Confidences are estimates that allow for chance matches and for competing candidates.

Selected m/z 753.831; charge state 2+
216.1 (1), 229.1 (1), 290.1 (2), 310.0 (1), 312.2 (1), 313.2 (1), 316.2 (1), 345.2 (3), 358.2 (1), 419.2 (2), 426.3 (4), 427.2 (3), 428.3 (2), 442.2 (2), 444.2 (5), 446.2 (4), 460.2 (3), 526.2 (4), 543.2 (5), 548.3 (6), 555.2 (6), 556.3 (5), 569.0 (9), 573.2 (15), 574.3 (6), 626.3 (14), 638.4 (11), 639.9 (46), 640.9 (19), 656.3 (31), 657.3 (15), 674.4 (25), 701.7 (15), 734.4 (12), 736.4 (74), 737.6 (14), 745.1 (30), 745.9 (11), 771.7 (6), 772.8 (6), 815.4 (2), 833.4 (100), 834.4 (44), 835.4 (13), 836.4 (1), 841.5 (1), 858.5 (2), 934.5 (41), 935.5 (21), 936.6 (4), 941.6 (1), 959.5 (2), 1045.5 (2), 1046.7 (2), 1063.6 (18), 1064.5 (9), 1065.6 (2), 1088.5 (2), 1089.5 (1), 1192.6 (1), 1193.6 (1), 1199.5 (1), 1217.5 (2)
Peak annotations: y2 at 290.1, y3 at 419.2, y4 at 548.3, y6 at 736.4, y7 at 833.4, y8 at 934.5, y9 at 1063.6, y11²⁺ at 639.9, b3 at 316.2, b4 at 444.2, b5 at 573.2, b6 at 674.4, b8 at 858.5, b9 at 959.5, b10 at 1088.5, b11 at 1217.5, b4-H2O at 426.3, b5-H2O at 555.2, b6-H2O at 656.3, b8-NH3 at 841.5, b11-H2O at 1199.5, prec-H2O²⁺ at 745.1, b5 13C at 574.3, y7 13C at 834.4, y8 13C at 935.5, y9 13C at 1064.5, b10 13C at 1089.5
Peptide: LDSQETPSTEES[Formyl]R
Match confidence: strong, 90%
Other possibilities: -
PTMs: formylation on S12 | Calculated mass: 1505.6482 Da | Matched intensity: 71% | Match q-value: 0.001 | From protein: SWI/SNF complex subunit SWI3 (SWI3, P32591) | Taxon: Saccharomyces cerevisiae | Order taken from the database: L1-D2, S12-R13

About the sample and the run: Source organism: Saccharomyces cerevisiae. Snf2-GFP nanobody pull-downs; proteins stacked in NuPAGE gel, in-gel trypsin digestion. Sample details: material: Snf2-GFP affinity purification; extract: GFP nanobody pull-down, in-gel trypsin digest. Digested with trypsin. Measured on Orbitrap Fusion. Low-resolution MS/MS; allow 0.5 m/z on fragment masses.